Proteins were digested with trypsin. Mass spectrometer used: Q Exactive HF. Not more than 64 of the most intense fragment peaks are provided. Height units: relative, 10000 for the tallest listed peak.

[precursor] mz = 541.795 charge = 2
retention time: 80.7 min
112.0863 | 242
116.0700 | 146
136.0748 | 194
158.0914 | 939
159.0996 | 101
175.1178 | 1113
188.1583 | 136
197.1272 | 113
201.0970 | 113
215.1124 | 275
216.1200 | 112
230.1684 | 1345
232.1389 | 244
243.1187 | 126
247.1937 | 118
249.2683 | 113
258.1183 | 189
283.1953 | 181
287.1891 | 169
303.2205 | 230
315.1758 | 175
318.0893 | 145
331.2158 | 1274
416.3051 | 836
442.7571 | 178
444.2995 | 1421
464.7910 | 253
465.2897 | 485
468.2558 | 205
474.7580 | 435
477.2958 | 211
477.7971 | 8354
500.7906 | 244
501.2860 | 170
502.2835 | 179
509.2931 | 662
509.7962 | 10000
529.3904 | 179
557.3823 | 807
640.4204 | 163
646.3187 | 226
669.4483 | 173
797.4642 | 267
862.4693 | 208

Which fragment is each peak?
112.0863 [immonium R-NH3], 158.0914 [y1-NH3], 175.1178 [y1], 215.1124 [y2-NH3], 230.1684 [whole tag], 232.1389 [y2], 303.2205 [a1], 315.1758 [y3-CH4SO], 331.2158 [b1], 416.3051 [a2], 444.2995 [b2], 509.7962 [precursor-CH4SO^2+], 529.3904 [a3], 557.3823 [b3], 640.4204 [b4-CH4SO]

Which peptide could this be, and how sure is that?
[+229.1629]-TILM[+15.9949]M[+15.9949]GR - secure, 99%

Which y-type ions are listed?
y1 and y2.